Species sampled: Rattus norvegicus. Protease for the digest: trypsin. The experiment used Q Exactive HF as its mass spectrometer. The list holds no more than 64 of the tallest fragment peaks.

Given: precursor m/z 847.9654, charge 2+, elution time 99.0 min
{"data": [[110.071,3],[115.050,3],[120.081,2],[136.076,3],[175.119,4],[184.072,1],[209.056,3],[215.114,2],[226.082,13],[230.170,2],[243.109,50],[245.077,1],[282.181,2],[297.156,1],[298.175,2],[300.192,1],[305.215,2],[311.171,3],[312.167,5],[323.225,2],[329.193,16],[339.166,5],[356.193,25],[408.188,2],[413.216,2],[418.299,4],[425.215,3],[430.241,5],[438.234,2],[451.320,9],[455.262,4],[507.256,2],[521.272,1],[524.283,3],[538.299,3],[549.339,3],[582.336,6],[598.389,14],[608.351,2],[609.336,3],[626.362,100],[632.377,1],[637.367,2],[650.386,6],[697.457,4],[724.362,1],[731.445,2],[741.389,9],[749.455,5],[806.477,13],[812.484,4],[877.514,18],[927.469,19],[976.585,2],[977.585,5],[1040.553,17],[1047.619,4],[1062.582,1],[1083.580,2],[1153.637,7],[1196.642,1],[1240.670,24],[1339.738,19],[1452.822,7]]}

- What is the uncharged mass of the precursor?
  Neutral mass = 2 × (m/z − 1.00728) = 1693.916 Da.

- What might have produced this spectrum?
  NQIVSLLWDPVTPGR
Confidence in the match: 99%

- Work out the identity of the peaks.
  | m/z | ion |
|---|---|
| 175.119 | y1 |
| 329.193 | y3 |
| 430.241 | y4 |
| 626.362 | y6 |
| 741.389 | y7 |
| 927.469 | y8 |
| 1040.553 | y9 |
| 1153.637 | y10 |
| 1240.670 | y11 |
| 1339.738 | y12 |
| 1452.822 | y13 |
| 243.109 | b2 |
| 356.193 | b3 |
| 455.262 | b4 |
| 312.167 | y3-NH3 |
| 413.216 | y4-NH3 |
| 608.351 | y6-H2O |
| 609.336 | y6-NH3 |
| 724.362 | y7-NH3 |
| 226.082 | b2-NH3 |
| 339.166 | b3-NH3 |
| 438.234 | b4-NH3 |
| 524.283 | b5-H2O |
| 637.367 | b6-H2O |
| 215.114 | a2 |
| 282.181 | internal IVS-H2O |
| 298.175 | internal PVT |
| 300.192 | internal IVS |

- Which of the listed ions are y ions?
  y1, y3, y4, y6, y7, y8, y9, y10, y11, y12 and y13.

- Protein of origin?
  Elongator complex protein 1 (Elp1, Q8VHU4), residues 344 to 358; it is shared, with other genes numbering 1.